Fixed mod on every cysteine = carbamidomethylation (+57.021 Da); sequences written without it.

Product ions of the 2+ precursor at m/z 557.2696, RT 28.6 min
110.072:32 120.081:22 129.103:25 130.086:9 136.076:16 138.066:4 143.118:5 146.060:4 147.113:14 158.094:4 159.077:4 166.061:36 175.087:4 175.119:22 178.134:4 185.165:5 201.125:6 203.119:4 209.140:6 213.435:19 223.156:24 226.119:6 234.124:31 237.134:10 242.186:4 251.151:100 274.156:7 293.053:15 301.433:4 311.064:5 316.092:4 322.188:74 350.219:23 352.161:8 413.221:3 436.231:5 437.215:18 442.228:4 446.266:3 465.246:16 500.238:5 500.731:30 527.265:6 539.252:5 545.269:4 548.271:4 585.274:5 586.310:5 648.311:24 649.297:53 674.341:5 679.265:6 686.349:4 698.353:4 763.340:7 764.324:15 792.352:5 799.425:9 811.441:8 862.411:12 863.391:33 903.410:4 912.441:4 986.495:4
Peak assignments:
y1: 175.119
y2: 322.188
y3: 437.215
y5: 649.297
y6: 764.324
y7: 863.391
y8^2: 500.731
b2: 251.151
b3: 350.219
b4: 465.246
b7: 792.352
y1-NH3: 158.094
a2: 223.156
precursor-H2O^2: 548.271
internal-HV-CO: 209.140
internal-HV: 237.134
internal-HVD: 352.161
immonium H: 110.072
immonium F: 120.081
First choice: LHVDPDN(deam)FR
Certainty: confident
Mods: deamidation on N7
Intensity explained: 57%
Measured neutral mass: 1112.525 Da
Stretches of unproven order: P5-D6

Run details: Organism: Danio rerio. Label-free proteomics of the zebrafish gastrointestinal tract to identify proteins underlying sexual dimorphism in digestion, absorption and drug metabolism. Experimental condition: material: gastrointestinal tract. The proteins were cleaved with trypsin. Fragmentation by HCD; spectra measured on Q Exactive HF.